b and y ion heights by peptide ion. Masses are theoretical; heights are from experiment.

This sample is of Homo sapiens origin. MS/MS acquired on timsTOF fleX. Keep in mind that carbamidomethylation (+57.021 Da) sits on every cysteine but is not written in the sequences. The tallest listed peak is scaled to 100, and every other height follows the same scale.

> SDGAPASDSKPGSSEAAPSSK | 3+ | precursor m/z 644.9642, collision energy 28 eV
* 801.884   43% = y17++
* 865.913   51% = y19++
* 920.432   39% = y10
* 923.427   47% = y20++
* 1017.485   100% = y11

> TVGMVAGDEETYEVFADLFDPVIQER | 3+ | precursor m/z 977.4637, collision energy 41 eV
* 856.452   97% = y7
* 860.382   65% = b9
* 989.424   83% = b10
* 1003.521   82% = y8
* 1090.472   60% = b11
* 1116.605   89% = y9
* 1231.632   100% = y10

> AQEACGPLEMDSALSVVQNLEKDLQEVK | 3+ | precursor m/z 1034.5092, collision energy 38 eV
* 956.414   16% = b9
* 988.531   16% = y8
* 1073.557   98% = y19++
* 1138.078   100% = y20++

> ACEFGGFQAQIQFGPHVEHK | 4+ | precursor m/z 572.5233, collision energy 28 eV
* 769.297   36% = b7
* 888.402   10% = b16++
* 890.450   45% = y16++
* 897.356   100% = b8
* 950.484   34% = y8
* 1078.543   11% = y9
* 1108.521   38% = y19++

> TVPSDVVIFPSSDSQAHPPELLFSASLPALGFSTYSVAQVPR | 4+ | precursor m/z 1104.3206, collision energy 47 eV
* 554.293   11% = y10++
* 919.500   22% = y8
* 958.524   100% = b9
* 1020.547   25% = y9
* 1055.577   61% = b10
* 1106.094   60% = y21++
* 1107.579   23% = y10

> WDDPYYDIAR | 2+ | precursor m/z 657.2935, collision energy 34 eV
* 514.193   30% = b4
* 840.320   21% = b6
* 897.446   43% = y7
* 955.347   18% = b7
* 1012.473   100% = y8
* 1068.431   19% = b8
* 1127.500   67% = y9

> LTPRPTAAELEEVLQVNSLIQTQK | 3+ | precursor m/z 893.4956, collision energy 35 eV
* 704.378   10% = b13++
* 874.483   43% = b16++
* 931.505   99% = b17++
* 931.521   100% = y8
* 937.510   17% = b9
* 975.021   35% = b18++
* 1030.589   58% = y9
* 1031.563   79% = b19++
* 1050.594   8% = b10
* 1088.105   59% = b20++
* 1152.134   22% = b21++
* 1158.648   16% = y10
* 1179.637   17% = b11

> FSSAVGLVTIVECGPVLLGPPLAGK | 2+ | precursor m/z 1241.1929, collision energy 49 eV
* 862.467   76% = b9
* 865.551   20% = y9
* 964.619   85% = y10
* 975.551   61% = b10
* 1061.672   80% = y11
* 1074.619   22% = b11
* 1118.693   100% = y12
* 1363.693   17% = b13

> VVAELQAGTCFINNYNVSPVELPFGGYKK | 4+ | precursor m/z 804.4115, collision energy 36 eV
* 796.435   17% = y7
* 849.448   51% = y15++
* 869.473   15% = b9
* 906.470   100% = y16++
* 963.491   44% = y17++
* 1020.033   64% = y18++
* 1029.503   9% = b10
* 1038.562   15% = y9
* 1093.568   35% = y19++
* 1176.572   31% = b11

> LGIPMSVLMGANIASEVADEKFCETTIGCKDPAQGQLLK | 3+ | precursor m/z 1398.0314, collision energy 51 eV
* 714.387   18% = y13++
* 854.509   55% = y8
* 942.515   55% = b9
* 959.972   42% = y17++
* 1137.579   17% = b22++
* 1297.701   100% = b13

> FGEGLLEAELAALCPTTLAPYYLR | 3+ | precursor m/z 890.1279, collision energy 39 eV
* 617.329   14% = b6
* 746.372   5% = b7
* 782.420   13% = y6
* 895.504   40% = y7
* 926.487   21% = y16++
* 946.452   69% = b9
* 962.006   15% = y17++
* 996.551   100% = y8
* 1026.527   29% = y18++
* 1059.536   12% = b10
* 1083.069   27% = y19++
* 1097.599   23% = y9
* 1130.573   6% = b11
* 1194.652   38% = y10
* 1201.610   62% = b12
* 1314.694   12% = b13
* 1354.682   5% = y11

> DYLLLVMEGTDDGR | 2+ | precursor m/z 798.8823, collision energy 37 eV
* 392.182   89% = b3
* 717.418   10% = b6
* 880.346   93% = y8
* 977.501   10% = b8
* 979.415   100% = y9
* 1092.499   68% = y10
* 1205.583   49% = y11

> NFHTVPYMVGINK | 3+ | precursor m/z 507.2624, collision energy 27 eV
* 545.263   70% = b9++
* 824.433   43% = y7
* 859.410   18% = b7
* 921.486   20% = y8
* 990.450   100% = b8